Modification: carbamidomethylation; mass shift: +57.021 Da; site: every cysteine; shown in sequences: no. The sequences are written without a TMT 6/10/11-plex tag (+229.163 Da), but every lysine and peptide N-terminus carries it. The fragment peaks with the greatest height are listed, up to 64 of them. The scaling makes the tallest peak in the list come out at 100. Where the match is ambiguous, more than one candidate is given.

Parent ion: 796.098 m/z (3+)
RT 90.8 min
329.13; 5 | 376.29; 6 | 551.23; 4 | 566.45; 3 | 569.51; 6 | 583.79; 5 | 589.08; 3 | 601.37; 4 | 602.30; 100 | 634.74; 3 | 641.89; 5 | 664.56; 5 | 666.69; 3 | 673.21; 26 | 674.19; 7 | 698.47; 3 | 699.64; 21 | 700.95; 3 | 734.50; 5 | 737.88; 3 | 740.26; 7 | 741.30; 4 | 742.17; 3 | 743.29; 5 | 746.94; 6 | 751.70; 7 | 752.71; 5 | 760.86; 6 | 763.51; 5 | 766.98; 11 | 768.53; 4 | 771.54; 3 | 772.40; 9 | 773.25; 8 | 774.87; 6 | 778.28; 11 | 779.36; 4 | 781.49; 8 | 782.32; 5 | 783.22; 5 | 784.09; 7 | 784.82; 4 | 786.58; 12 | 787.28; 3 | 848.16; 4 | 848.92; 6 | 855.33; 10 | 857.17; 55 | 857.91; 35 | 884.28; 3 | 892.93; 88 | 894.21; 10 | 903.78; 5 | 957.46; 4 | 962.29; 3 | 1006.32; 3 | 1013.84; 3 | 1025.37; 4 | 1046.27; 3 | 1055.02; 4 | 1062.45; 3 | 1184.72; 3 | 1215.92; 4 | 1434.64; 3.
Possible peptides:
1. VPDTNVSLEDVSEVAPEK 99%
Mods: only the fixed ones
Formula: C98[13C]8H174N22[15N]2O37
Matched intensity: 54%
Cleavages seen: 8 of 17
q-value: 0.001
Species: Homo sapiens
Observed mass: 2385.272 Da
Ions assigned: y1 = 376.29, y3 = 602.30, y4 = 673.21, y5 = 772.40, b1 = 329.13, b6 = 855.33, b11(2+) = 699.64, b12(2+) = 743.29, b14(2+) = 857.17, b15(2+) = 892.93, y4 isotope = 674.19

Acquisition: The sample was sourced from Homo sapiens. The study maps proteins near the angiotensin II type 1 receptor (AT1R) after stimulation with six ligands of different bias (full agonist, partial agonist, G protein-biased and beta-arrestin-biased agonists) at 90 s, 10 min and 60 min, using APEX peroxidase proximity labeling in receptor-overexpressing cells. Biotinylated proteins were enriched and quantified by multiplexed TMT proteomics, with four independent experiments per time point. Experimental condition: material: cells (streptavidin-enriched proximity-labeled proteins); genotype: doxycycline-inducible AT1R-APEX overexpression; extract: biotin-streptavidin enrichment; method: TMT multiplexed labeling, Orbitrap. Peptides were generated by digestion with trypsin. The fragments were produced by CID. Fragment tolerance: 0.5 m/z.